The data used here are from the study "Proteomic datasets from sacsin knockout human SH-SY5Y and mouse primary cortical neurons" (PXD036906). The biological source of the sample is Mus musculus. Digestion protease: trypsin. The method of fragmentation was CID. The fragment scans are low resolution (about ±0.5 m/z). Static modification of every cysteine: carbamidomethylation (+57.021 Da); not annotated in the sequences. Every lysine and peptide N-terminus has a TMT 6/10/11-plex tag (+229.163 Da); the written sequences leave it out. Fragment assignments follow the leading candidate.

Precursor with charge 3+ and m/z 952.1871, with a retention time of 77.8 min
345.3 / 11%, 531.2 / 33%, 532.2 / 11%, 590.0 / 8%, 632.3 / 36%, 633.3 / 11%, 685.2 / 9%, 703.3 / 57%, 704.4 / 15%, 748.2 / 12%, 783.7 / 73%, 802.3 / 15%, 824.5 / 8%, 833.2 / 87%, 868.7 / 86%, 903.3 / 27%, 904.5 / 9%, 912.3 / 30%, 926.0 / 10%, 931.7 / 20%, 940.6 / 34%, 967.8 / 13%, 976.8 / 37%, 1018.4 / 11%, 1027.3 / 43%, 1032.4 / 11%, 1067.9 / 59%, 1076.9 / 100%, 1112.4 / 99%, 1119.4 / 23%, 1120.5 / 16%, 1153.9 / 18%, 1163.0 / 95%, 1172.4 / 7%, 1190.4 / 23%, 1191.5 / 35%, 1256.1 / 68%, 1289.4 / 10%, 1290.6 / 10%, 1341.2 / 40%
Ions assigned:
y3+ +GLR	345.3
y5+ +GE	531.2
y6+ +T	632.3
y7+ +A	703.3
y8+ +V	802.3
y9+ +T	903.3
y10+ +E	1032.4
y11+ +S	1119.4
y12+ +A	1190.4
y13+ +V	1289.4
b9++	590.0
b12++ +TTN	748.2
b13++ +A	783.7
b14++ +V	833.2
b15++ +A	868.7
b16++ +S	912.3
b17++ +E	976.8
b18++ +T	1027.3
b19++ +V	1076.9
b20++ +A	1112.4
b21++ +T	1163.0
b22++ +G	1191.5
b23++ +E	1256.1
y7-H2O+	685.2
y12-H2O+	1172.4
b17-H2O++ or b17-NH3++	967.8
b18-H2O++ or b18-NH3++	1018.4
b21-H2O++ or b21-NH3++	1153.9
y5+ M+1	532.2
y6+ M+1	633.3
y7+ M+1	704.4
y11+ M+1	1120.5
y13+ M+1	1290.6
Peptide matches:
1. SIHNLGTILTTNAVASETVATGEGLR	99%
Monoisotopic mass: 2853.5399 Da; Explained intensity: 86%; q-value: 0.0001; Neutral mass: 2853.539 Da; Residues the ladder does not order: S1-L9, T10-N12, G24-R26